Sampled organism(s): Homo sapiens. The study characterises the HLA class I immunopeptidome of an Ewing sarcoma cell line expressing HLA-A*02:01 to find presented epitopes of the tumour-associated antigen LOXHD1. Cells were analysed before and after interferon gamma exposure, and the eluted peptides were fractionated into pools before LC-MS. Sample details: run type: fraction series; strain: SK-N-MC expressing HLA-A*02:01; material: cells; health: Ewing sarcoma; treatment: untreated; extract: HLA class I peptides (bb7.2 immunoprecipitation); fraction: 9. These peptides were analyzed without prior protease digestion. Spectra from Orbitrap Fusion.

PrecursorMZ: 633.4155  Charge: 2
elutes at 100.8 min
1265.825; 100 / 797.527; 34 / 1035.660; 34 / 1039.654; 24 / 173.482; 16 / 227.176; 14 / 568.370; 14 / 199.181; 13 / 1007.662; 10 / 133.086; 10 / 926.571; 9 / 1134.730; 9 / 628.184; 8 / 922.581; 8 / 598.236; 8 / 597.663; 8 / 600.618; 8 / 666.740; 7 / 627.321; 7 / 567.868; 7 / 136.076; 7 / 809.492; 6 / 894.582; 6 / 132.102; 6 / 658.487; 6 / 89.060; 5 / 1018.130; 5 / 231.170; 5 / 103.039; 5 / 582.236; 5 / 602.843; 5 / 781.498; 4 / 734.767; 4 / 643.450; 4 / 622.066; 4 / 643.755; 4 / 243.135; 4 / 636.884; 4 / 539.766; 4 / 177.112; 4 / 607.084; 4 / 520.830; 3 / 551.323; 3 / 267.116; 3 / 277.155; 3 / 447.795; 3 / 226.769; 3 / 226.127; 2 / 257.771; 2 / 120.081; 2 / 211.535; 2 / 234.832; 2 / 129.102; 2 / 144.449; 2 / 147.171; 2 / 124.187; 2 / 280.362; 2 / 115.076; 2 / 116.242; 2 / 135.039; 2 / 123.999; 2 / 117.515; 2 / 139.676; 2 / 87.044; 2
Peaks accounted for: 132.102 [y1 +L], 231.170 [y2 +V], 797.527 [y7], 926.571 [y8 +E], 1039.654 [y9 +L], 227.176 [b2 +LL], 809.492 [b7], 922.581 [b8 +L], 1035.660 [b9 +L], 1134.730 [b10 +V], 567.868 [b10++], 199.181 [a2], 781.498 [a7], 894.582 [a8], 1007.662 [a9], 1265.825 [parent]
Best candidate: LLLEPRSLLVL
Confidence: 99%
Next best: none close
Molecular formula: C60H108N14O15
Calculated mass: 1264.8119 Da
Mass error: +3.6 ppm
Matched intensity: 58%
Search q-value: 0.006
Organism: Homo sapiens
Precursor neutral mass: 1264.816 Da